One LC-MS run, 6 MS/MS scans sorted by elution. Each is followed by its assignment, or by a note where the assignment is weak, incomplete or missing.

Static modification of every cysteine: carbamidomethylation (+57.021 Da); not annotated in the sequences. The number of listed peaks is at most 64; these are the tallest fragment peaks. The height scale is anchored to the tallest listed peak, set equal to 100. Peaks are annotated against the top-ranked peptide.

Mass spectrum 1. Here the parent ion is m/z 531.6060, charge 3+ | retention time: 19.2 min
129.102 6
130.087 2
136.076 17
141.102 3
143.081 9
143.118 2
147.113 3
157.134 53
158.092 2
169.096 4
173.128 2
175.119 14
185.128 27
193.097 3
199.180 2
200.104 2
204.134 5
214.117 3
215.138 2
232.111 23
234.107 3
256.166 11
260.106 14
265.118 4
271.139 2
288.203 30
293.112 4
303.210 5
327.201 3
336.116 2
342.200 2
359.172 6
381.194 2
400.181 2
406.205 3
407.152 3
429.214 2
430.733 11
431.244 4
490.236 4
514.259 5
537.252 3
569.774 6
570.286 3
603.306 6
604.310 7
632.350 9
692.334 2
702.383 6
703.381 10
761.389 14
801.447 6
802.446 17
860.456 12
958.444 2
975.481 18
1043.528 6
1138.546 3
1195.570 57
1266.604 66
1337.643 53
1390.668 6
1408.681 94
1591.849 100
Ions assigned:
y1 +R	175.119
y4 +NNS	490.236
y5 +K[+14.0157]	632.350
y6 +E	761.389
y6^2+	381.194
y7 +V	860.456
y7^2+	430.733
y8 +D	975.481
y9 +Y	1138.546
y9^2+	569.774
y10 +G	1195.570
y11 +A	1266.604
y12 +A	1337.643
y13 +A	1408.681
b2 +AL	185.128
b3 +A	256.166
b4 +A	327.201
y1-NH3	158.092
y3-NH3	359.172
y13-H2O	1390.668
a2	157.134
internal AA	143.081
internal AAG	200.104
internal AAA	214.117
internal AAAG	271.139
internal GYD	336.116
internal AGYD	407.152
imm Y	136.076
Best match: ALAAAGYDVEK[+14.0157]NNSR
Confidence in the match: 0.90
Error: +0.5 ppm
Neutral mass: 1591.796 Da

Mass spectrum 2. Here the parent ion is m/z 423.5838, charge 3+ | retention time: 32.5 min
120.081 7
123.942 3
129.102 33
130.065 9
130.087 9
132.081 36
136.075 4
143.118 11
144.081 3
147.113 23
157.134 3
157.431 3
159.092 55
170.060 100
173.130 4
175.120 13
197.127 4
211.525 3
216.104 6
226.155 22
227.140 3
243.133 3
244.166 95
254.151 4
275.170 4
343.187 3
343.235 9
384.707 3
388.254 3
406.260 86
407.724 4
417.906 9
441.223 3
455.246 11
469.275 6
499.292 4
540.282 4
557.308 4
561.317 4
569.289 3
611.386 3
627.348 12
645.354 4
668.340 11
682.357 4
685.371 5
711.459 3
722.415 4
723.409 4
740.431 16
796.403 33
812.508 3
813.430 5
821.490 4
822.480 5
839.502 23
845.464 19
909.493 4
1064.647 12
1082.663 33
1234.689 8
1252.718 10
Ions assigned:
y1 +K	147.113
y2 +P	244.166
y3 +V	343.235
y7^2+	406.260
y9 +EK[+14.0157]	1082.663
b4	557.308
b5 +Q	685.371
b5^2+	343.187
b6 +Q	813.430
y1-H2O	129.102
y1-NH3	130.087
y2-H2O	226.155
y2-NH3	227.140
y9-H2O	1064.647
b4-NH3	540.282
b5-NH3	668.340
b6-NH3	796.403
b7-NH3	909.493
b7-NH3^2+	455.246
precursor-NH3^3+	417.906
internal VP	197.127
internal VQQL	469.275
internal EK[+14.0157]VQ	499.292
imm W	159.092
Best match: WEK[+14.0157]VQQLVPK
Confidence in the match: 0.70
Other possibilities: WE[+14.0157]KVQQLVPK (confidence 0.20)
The peaks do not settle the modification site.
Protein match: Alpha-actinin-4 (ACTN4, O43707)
Position in protein: 623-632
Neutral mass: 1267.730 Da

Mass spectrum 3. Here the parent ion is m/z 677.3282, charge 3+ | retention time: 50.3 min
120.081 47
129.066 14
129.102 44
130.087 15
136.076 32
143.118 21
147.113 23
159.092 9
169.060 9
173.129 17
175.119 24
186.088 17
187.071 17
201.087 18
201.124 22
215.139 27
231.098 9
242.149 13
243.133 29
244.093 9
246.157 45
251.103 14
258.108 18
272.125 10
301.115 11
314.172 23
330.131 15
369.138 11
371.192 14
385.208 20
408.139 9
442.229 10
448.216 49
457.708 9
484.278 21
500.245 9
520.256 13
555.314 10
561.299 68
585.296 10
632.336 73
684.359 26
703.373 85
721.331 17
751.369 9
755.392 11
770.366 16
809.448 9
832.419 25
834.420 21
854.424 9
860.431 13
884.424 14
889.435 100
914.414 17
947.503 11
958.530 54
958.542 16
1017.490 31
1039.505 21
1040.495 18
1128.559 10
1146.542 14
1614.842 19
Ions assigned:
y1 +R	175.119
y2 +A	246.157
y4 +SD	448.216
y5 +L	561.299
y6 +A	632.336
y7 +A	703.373
y8 +E	832.419
y9 +G	889.435
y10 +Q	1017.490
y11 +Q[+0.9840]	1146.542
b2 +LE	243.133
b3 +A	314.172
b4 +A	385.208
b5 +V	484.278
b6 +A	555.314
b7 +E	684.359
b8 +A	755.392
b9 +E	884.424
y10-H2O^2+	500.245
a2	215.139
internal GE-H2O	169.060
internal LS-CO	173.129
internal QG	186.088
internal GE	187.071
internal EA	201.087
internal LS	201.124
internal AAV	242.149
internal Q[+0.9840]Q	258.108
internal EAA	272.125
internal EAE	330.131
internal EAAV	371.192
Best match: LEAAVAEAEQ[+0.9840]QGEAALSDAR
Confidence in the match: 0.95
Error: +1.4 ppm
Protein match: Keratin, type II cuticular Hb5 (KRT85, P78386)
Position in protein: 363-382
Neutral mass: 2028.963 Da

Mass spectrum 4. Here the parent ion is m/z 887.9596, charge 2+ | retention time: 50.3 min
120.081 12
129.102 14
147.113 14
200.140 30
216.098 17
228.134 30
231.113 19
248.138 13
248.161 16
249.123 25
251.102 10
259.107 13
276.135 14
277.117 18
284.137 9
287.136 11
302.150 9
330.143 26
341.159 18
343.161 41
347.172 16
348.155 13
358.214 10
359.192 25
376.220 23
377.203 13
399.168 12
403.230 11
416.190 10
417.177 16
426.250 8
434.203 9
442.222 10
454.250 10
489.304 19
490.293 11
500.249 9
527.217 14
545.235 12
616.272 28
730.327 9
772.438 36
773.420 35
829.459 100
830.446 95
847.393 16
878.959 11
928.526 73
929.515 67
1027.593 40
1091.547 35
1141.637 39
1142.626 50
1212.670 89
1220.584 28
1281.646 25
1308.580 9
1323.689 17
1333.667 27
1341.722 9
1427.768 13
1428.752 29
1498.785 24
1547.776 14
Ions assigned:
y1 +K	147.113
y2 +T	248.161
y3 +Q	376.220
y4 +I	489.304
y6 +PW	772.438
y7 +G	829.459
y8 +V	928.526
y9 +V	1027.593
y10 +N	1141.637
y11 +A	1212.670
y12 +Q[+0.9840]	1341.722
y13 +S	1428.752
b2 +QF	276.135
b3 +A	347.172
b4 +S	434.203
b8	847.393
y1-H2O	129.102
y3-H2O	358.214
y3-NH3	359.192
b2-NH3	259.107
b3-NH3	330.143
b4-H2O	416.190
b4-NH3	417.177
b5-H2O	545.235
b6-H2O	616.272
a2	248.138
precursor-H2O^2+	878.959
internal GPW	341.159
imm F	120.081
Best match: QFASQ[+0.9840]ANVVGPWIQTK
Confidence in the match: 0.80
Other possibilities: Q[+0.9840]FASQANVVGPWIQTK (confidence 0.15)
The peaks do not settle the modification site.
Protein match: Alpha-actinin-4 (ACTN4, O43707)
Position in protein: 653-668
Neutral mass: 1773.905 Da

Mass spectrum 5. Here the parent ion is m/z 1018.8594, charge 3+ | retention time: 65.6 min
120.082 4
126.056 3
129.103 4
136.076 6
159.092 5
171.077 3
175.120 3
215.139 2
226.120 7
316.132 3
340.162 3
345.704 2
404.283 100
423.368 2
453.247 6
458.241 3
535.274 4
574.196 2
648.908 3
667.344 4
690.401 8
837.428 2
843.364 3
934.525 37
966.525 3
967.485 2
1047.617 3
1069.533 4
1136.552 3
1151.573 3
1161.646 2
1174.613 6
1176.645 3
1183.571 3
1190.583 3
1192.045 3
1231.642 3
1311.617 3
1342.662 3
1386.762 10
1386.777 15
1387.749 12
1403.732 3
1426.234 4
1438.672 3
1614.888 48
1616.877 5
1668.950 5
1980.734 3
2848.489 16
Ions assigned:
y1 +R	175.120
y6	690.401
y6^2+	345.704
y8 +PF	934.525
y9 +L	1047.617
y10 +N	1161.646
y12 +PQ	1386.762
y22^2+	1176.645
b2 +WE	316.132
internal PQN	340.162
internal IPQN	453.247
imm F	120.082
imm W	159.092
Best match: WENQGSPQTSLSAPAIPQNLPFPPALHR picked at isotope +1
Confidence in the match: 0.90
Protein match: Membrane-associated guanylate kinase, WW and PDZ domain-containing protein 2 (MAGI2, Q86UL8)
Position in protein: 698-725
Neutral mass: 3053.556 Da (M+1 peak)

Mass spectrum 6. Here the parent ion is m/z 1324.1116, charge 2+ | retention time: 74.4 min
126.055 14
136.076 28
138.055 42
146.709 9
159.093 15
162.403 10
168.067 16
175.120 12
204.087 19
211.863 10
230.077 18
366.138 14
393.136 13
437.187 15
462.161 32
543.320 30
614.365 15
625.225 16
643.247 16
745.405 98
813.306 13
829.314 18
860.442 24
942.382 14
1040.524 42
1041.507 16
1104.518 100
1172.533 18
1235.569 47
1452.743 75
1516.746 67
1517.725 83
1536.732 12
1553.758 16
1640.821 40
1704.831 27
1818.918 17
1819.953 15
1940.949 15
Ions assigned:
y1 +R	175.120
y5	543.320
y6 +A	614.365
y7 +M	745.405
y8 +N[+0.9840]	860.442
y11 +M[+15.9949]PM	1235.569
y14 +PAL	1516.746
y16 +ST	1704.831
b2 +ND	230.077
b3 +Y	393.136
b5 +SY	643.247
b6 +W	829.314
b7 +L	942.382
y14-CH4SO	1452.743
y16-CH4SO	1640.821
b4-H2O	462.161
b5-H2O	625.225
internal SYW	437.187
imm Y	136.076
imm W	159.093
Best match: NDYSYWLSTPALM[+15.9949]PMN[+0.9840]MAPITGR picked at isotope +1
Confidence in the match: 0.90
Protein match: Collagen alpha-3(IV) chain (COL4A3, Q01955)
Position in protein: 1517-1539
Neutral mass: 2646.209 Da (M+1 peak)

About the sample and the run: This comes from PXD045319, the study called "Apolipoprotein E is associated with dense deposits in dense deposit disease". The origin of the sample is Homo sapiens. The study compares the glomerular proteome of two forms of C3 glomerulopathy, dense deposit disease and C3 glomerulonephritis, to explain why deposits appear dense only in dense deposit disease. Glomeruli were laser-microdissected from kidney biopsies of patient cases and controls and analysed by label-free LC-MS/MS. FFPE kidney sections; glomeruli laser-microdissected, heat-extracted in Tris/zwittergent, reduced (TCEP), alkylated, trypsin/LysC digested; nanoLC C18 80-min gradient, DDA on Orbitrap Exploris 480 or Q Exactive HF. Enzyme used for proteolysis: trypsin.